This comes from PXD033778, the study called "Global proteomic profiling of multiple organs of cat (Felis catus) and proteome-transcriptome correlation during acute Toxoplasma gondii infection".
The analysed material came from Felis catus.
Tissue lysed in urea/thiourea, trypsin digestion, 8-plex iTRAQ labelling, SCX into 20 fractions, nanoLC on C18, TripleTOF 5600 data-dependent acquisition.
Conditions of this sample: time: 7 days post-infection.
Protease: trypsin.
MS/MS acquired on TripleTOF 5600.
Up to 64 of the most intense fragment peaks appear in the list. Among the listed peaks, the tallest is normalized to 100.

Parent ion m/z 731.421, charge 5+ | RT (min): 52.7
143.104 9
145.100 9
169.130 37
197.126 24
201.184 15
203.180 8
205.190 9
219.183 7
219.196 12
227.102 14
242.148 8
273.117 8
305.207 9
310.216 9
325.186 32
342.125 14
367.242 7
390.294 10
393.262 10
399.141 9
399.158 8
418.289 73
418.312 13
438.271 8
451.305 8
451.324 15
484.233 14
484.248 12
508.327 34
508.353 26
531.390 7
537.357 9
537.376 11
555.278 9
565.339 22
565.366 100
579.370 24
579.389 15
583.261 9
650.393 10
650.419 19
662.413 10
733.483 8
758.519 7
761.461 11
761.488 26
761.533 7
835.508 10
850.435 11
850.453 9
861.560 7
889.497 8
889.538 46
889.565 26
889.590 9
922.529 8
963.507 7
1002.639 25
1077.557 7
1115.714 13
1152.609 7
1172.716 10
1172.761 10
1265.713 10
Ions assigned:
451.324 → y1 +K(+304.21)
579.370 → y3 +AG
650.419 → y4 +A
835.508 → y6 +GQ
922.529 → y7 +S
1152.609 → y9 +TE
1265.713 → y10 +L
418.289 → b1 +(+304.21)-L
565.366 → b2 +F
662.413 → b3 +P
761.488 → b4 +V
889.538 → b5 +Q
1002.639 → b6 +L
1115.714 → b7 +L
1172.716 → b8 +G
390.294 → a1
537.376 → a2
227.102 → PE internal
242.148 → QL internal
325.186 → PVQ internal
438.271 → PVQL internal
Interpretation: (+304.21)-LFPVQLLGPVPEDGIALGAPVLTESGQAAGK(+304.21)
Confidence: high, 99%
Mods: an iTRAQ 8-plex tag on the N-terminus and an iTRAQ 8-plex tag on K31; Calculated mass: 3652.0701 Da; Share of listed intensity explained: 48%; Cleavages seen: 15 of 30; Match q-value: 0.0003; From protein: CAF17 C-terminal domain-containing protein (IBA57, A0ABI7ZZ04); Position in protein: 388-418; Order not shown by the fragments: P9-V21, T23-E24, G26-Q27, A29-G30